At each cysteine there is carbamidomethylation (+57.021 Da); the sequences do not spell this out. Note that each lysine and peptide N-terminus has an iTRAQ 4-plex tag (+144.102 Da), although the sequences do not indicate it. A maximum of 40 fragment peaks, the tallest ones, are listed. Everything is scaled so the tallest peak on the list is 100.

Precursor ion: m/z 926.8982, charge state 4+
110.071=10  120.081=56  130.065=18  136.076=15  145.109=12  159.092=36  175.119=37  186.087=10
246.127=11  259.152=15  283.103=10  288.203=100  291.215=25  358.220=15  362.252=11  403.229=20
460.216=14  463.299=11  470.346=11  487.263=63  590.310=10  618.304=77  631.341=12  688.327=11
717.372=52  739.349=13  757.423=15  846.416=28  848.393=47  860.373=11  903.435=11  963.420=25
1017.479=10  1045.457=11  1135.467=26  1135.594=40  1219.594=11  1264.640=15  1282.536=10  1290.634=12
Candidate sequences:
1. NVEMVEGNQGQMCINMEWGAFGDN(deam)GCLDDIR (99%)
Modified residues: deamidation on N24
Precursor mass error: +1.2 ppm
Protein's organism: Mus musculus
Measured neutral mass: 3703.564 Da
Fragment ions: 120.081: imm F, 145.109: tag ion, 159.092: imm W, 175.119: y1, 186.087: int QG, 259.152: b1, 288.203: y2, 358.220: b2, 403.229: y3, 487.263: b3, 590.310: a4, 618.304: b4, 631.341: y5, 717.372: b5, 846.416: b6, 848.393: y7, 903.435: b7, 963.420: y8, 1017.479: b8, 1135.467: y10, 1282.536: y11

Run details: Sample source (organism): Mus musculus. The sample: material: sperm; itraq mix: Cmtm4 knockout and wild type. Digestion: trypsin. Instrument used: Q Exactive.